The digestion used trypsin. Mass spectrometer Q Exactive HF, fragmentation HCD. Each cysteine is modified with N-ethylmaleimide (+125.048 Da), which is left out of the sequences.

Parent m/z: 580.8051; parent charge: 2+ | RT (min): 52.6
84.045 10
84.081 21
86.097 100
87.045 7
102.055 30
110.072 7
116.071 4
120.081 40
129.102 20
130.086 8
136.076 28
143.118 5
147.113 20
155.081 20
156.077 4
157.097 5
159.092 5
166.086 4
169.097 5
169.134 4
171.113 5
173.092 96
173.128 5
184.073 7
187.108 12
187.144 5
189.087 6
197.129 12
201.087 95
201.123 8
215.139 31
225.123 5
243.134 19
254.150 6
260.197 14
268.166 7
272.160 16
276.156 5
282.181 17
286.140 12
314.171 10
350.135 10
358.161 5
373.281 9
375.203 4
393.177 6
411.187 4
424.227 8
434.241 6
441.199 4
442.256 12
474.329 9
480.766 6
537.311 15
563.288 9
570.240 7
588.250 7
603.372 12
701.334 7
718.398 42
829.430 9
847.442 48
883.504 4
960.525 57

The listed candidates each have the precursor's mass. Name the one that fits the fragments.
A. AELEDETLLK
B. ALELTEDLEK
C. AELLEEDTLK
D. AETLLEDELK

Answer: A, AELEDETLLK. b and y ions matched to peaks: 12 for A, 5 for B, 8 for C and 5 for D.

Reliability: 99%
Peak assignments: y1 147.11; y2 260.20; y3 373.28; y4 474.33; y5 603.37; y6 718.40; y7 847.44; y7(2+) 424.23; y8 960.53; y8(2+) 480.77; b2 201.09; b3 314.17; y1-H2O 129.10; y1-NH3 130.09; y7-H2O 829.43; a2 173.09; int. TL-CO 187.14; int. TL-H2O 197.13; int. TL 215.14; int. EL-H2O 225.12; int. EL 243.13; int. LED 358.16; imm. E-H2O 84.05; imm. K-NH3 84.08; imm. L/I 86.10; imm. E 102.06